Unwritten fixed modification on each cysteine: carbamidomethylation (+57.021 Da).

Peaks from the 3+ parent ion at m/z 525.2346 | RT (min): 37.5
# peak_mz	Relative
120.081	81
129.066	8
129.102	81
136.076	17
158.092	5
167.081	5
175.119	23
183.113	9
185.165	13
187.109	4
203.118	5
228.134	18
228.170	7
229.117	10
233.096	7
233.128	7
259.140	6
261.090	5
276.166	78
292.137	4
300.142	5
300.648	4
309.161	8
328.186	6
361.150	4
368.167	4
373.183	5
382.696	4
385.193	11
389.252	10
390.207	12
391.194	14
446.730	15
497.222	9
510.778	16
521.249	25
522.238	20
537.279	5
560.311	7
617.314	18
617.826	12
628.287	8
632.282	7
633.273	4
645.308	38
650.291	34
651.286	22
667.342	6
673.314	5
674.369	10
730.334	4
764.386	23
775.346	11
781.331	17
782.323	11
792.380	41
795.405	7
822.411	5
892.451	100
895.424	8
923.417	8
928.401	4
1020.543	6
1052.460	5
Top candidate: NNRPYFMEMN(deam)TR
Estimated confidence: 80%
Alternative assignments: NNRPYFMEMNTR at M+1 (20%)
Protein's organism: Legionella pneumophila; Measured neutral mass: 1572.682 Da
Annotated peaks under the best match: Imm-F 120.081, Imm-Y 136.076, y1-17 158.092, y1 175.119, internal ME-28 233.096, y2-17 259.140, internal ME 261.090, y2 276.166, b3-17 368.167, y3-18 373.183, b3 385.193, y3 391.194, y4 522.238, a5 617.314, b5-17 628.287, y5-18 633.273, b5 645.308, y5 651.286, y10^2 673.314, y11^2 730.334, a6 764.386, b6-17 775.346, y6 782.323, b6 792.380, a7 895.424, b7 923.417, b8 1052.460

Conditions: The study covers Legionella pneumophila subsp. pneumophila and Legionella pneumophila subsp. pneumophila str. Philadelphia 1. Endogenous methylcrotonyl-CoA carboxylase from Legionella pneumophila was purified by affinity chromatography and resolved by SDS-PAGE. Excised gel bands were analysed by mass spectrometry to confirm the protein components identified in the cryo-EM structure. The sample: strain: Philadelphia 1 (ATCC 33152); extract: StrepXT affinity purification, SDS-PAGE gel band. Proteolysis: trypsin. The data come from Orbitrap Exploris 240.